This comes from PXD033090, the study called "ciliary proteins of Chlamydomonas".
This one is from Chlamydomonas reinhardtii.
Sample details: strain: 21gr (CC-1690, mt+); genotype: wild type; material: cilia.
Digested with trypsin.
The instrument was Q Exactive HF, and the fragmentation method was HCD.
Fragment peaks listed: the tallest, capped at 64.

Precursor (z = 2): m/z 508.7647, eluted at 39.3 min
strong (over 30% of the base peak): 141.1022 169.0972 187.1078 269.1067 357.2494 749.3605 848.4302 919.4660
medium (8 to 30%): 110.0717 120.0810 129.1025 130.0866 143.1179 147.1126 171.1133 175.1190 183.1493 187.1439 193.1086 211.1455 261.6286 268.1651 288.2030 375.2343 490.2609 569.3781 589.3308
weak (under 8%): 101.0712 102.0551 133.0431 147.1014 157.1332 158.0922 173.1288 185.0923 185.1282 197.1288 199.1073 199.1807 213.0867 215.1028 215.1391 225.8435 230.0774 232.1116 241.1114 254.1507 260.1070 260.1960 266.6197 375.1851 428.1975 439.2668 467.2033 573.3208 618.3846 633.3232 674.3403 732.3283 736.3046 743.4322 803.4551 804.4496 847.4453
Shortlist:
  PAVC[+57.0215]VDSLR | 99%
Modified residues: carbamidomethylation on C4 | Monoisotopic mass: 1015.5121 Da | Precursor mass error: +2.7 ppm | Intensity explained: 59% | Bond coverage: 8 of 8 | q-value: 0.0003 | Organism: Chlamydomonas reinhardtii | Order not shown by the fragments: none
Interpreted peaks: b2 (169.0972) | a2 (141.1022) | y6 (749.3605) | y7 (848.4302) | int(VD-CO) (187.1078) | y8 (919.4660) | y1 (175.1190) | y3 (375.2343) | int(AV-CO) (143.1179) | y5 (589.3308) | y2 (288.2030) | b3 (268.1651) | y4 (490.2609) | int(AV) (171.1133) | int(VC[+57.0215]) (260.1070) | int(VD) (215.1028) | y1-NH3 (158.0922) | y6-NH3 (732.3283) | int(VC[+57.0215]-CO) (232.1116) | Imm-C(cam) (133.0431) | y6^2 (375.1851) | b4 (428.1975)